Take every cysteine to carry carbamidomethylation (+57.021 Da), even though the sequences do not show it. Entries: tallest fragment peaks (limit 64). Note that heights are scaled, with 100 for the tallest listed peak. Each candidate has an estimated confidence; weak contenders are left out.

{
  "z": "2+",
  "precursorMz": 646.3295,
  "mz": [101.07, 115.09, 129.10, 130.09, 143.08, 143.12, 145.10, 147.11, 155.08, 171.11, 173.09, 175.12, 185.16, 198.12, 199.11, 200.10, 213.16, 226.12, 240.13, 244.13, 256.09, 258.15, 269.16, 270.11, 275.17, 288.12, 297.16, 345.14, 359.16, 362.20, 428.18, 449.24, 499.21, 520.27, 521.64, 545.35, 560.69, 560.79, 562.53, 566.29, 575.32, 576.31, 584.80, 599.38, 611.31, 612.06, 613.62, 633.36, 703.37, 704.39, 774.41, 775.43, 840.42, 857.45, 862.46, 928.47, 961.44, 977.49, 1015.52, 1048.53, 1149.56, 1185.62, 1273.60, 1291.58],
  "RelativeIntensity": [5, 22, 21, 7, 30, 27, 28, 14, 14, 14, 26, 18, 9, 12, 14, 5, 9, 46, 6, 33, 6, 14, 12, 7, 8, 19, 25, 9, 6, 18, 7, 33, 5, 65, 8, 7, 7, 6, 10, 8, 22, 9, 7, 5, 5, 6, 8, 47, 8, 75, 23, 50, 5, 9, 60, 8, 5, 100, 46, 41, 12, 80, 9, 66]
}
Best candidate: AATADSAAIASSGAK (confidence 99%)
Molecular formula: C52H90N16O22
Monoisotopic mass: 1290.6416 Da
Mass error: +2.2 ppm
Matched intensity: 62%
Bond coverage: 12 of 14
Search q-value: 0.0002
Order not shown by the fragments: G13-A14
Interpreted peaks: 977.49 (y11), 704.39 (y8), 520.27 (y6), 862.46 (y10), 775.43 (y9), 633.36 (y7), 226.12 (b3-H2O), 1048.53 (y12), 244.13 (b3), 449.24 (y5), 143.08 (b2), 145.10 (int. AT-CO), 173.09 (int. AT), 297.16 (b4-H2O), 115.09 (a2), 129.10 (y1-H2O), 288.12 (int. TAD), 362.20 (y4), 147.11 (y1), 258.15 (y3-NH3), 155.08 (int. AT-H2O), 345.14 (int. ADSA), 566.29 (y13-H2O 2+), 275.17 (y3), 130.09 (y1-NH3), 270.11 (int. TAD-H2O), 359.16 (int. ATAD), 499.21 (b6-H2O)

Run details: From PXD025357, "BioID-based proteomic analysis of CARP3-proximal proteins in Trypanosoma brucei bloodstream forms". The sample is from Trypanosoma brucei. Conditions of this sample: material: cells; time: bloodstream form. Proteins were digested with trypsin. MS/MS acquired on Q Exactive. Where isotope peaks gave a fragment's charge, it was converted to its singly charged m/z.